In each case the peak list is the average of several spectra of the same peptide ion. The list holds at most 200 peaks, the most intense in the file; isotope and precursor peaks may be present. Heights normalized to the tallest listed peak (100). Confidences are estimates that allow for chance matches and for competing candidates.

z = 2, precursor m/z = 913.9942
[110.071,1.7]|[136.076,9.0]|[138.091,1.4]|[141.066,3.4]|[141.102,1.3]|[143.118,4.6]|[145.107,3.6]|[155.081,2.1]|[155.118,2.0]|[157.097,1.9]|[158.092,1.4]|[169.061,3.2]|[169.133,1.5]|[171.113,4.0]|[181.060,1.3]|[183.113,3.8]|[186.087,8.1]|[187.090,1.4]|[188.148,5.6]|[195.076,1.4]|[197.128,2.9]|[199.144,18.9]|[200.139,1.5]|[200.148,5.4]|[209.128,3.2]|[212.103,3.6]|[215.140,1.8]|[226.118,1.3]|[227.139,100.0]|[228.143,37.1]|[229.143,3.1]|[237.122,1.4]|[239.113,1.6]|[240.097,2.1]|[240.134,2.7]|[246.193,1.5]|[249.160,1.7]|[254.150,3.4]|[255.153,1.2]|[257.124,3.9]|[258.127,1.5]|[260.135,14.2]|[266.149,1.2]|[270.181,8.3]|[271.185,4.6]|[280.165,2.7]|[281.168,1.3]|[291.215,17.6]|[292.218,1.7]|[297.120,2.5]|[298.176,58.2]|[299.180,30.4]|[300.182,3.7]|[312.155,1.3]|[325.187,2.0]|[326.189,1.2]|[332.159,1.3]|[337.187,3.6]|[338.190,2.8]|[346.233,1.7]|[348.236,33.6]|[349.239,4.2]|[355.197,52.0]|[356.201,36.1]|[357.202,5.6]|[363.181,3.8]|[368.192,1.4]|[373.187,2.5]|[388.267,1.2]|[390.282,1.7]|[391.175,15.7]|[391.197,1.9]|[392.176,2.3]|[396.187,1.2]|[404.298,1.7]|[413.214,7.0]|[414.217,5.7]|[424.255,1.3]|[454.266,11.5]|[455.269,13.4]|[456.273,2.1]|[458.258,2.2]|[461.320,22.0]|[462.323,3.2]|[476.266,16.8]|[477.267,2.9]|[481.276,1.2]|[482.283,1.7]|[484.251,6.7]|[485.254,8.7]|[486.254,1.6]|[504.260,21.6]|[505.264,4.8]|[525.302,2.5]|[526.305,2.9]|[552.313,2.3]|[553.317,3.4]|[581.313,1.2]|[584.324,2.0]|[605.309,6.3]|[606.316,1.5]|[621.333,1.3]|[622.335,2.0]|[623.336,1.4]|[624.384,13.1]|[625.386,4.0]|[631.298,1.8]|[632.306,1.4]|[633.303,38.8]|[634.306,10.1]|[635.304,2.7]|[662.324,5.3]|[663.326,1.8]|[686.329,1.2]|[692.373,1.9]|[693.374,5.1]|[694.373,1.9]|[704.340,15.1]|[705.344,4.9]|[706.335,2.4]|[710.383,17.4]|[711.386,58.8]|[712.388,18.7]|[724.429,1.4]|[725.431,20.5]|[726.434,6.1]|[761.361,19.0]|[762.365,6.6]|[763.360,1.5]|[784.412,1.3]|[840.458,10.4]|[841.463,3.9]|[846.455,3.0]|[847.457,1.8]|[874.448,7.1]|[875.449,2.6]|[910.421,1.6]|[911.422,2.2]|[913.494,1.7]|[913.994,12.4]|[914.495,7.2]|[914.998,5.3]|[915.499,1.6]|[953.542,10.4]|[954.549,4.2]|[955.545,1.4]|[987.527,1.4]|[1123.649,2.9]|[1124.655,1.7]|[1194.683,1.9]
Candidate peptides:
1. [+144.1021]-DMLEAGILDTYLGK[+144.1021] (0.99)
Calculated monoisotopic mass: 1825.9739 Da; Intensity explained: 38%; Backbone bonds with an ion: 13 of 13
Fragment matches: 136.076 is imm. Y, 145.107 is tag ion, 260.135 is b1, 291.215 is y1, 292.218 is y1 13C, 348.236 is y2, 349.239 is y2 13C, 363.181 is a2, 391.175 is b2, 392.176 is b2 13C, 461.320 is y3, 462.323 is y3 13C, 476.266 is a3, 477.267 is a3 13C, 504.260 is b3, 505.264 is b3 13C, 525.302 is y8-17(2+), 553.317 is y9-18(2+), 605.309 is a4, 606.316 is a4 13C, 624.384 is y4, 625.386 is y4 13C, 633.303 is b4, 634.306 is b4 13C, 635.304 is b4 13C2, 686.329 is b5-18, 704.340 is b5, 705.344 is b5 13C, 725.431 is y5, 726.434 is y5 13C, 761.361 is b6, 762.365 is b6 13C, 763.360 is b6 13C2, 840.458 is y6, 841.463 is y6 13C, 846.455 is a7, 847.457 is a7 13C, 874.448 is b7, 875.449 is b7 13C, 913.994 is precursor(2+), 914.495 is precursor(2+) 13C, 914.998 is precursor(2+) 13C2, 915.499 is precursor(2+) 13C3, 953.542 is y7, 954.549 is y7 13C, 955.545 is y7 13C2, 987.527 is b8, 1123.649 is y9, 1124.655 is y9 13C, 1194.683 is y10

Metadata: Sampled organism(s): Plasmodium falciparum. Ions fragmented via HCD.